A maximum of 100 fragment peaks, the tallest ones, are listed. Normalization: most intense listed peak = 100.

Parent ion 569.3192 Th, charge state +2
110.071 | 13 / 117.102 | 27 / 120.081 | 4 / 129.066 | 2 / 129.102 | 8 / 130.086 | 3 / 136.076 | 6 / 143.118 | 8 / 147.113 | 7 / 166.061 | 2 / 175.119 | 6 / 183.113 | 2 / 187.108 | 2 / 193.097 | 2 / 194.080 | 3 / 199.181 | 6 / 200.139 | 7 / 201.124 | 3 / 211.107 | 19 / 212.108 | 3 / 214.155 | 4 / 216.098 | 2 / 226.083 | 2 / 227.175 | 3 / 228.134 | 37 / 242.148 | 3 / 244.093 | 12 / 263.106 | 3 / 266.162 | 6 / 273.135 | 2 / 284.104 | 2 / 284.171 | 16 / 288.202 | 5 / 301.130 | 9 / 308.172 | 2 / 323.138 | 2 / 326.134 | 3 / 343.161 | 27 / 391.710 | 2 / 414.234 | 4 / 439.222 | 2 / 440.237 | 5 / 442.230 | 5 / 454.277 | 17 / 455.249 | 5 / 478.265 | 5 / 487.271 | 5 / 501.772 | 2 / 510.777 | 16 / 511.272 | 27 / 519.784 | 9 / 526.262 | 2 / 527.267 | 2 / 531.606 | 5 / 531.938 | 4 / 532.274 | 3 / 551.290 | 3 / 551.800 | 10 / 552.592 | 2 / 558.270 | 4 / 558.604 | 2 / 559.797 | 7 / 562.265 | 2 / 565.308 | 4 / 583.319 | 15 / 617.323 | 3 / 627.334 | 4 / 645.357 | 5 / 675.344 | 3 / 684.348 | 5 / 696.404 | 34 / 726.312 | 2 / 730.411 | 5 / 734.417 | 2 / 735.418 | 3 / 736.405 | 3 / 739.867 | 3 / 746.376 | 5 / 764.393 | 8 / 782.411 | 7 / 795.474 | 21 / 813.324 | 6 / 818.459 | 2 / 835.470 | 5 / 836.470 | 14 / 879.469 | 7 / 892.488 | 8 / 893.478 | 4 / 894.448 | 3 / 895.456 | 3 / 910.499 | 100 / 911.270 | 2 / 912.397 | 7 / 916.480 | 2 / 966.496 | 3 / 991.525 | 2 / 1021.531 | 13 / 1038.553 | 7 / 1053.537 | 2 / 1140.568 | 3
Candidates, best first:
* VQDVLEGLHK [0.99]
Molecular formula: C50H84N14O16
Share of listed intensity explained: 60%
Precursor neutral mass: 1136.624 Da
Residues the ladder does not order: G7-L8
Matched peaks: 147.113 is y1, 284.171 is y2, 454.277 is y4, 583.319 is y5, 696.404 is y6, 795.474 is y7, 910.499 is y8, 1038.553 is y9, 519.784 is y9++, 228.134 is b2, 343.161 is b3, 442.230 is b4, 991.525 is b9, 129.102 is y1-H2O, 130.086 is y1-NH3, 266.162 is y2-H2O, 565.308 is y5-H2O, 892.488 is y8-H2O, 893.478 is y8-NH3, 1021.531 is y9-NH3, 510.777 is y9-H2O++, 511.272 is y9-NH3++, 211.107 is b2-NH3, 326.134 is b3-NH3, 200.139 is a2, 414.234 is a4, 216.098 is internal-QD-CO, 244.093 is internal-QD, 308.172 is internal-GLH, 110.071 is immonium H, 212.108 is b2-NH3 M+1
Probably co-isolated: NPQNLSSSPHLDELR, charge 3, m/z 569.62; its peaks: 175.119 is y1, 288.202 is y2, 532.274 is y4, 645.357 is y5, 782.411 is y6, 879.469 is y7, 966.496 is y8, 1053.537 is y9, 1140.568 is y10

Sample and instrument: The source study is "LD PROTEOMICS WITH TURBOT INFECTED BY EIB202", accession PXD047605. Sampled organism(s): Scophthalmus maximus. Sample conditions: material: liver lipid droplets; time: 48 hours post-injection; treatment: PBS injection (control). Digest: trypsin. Instrument = Q Exactive HF; fragmentation = HCD.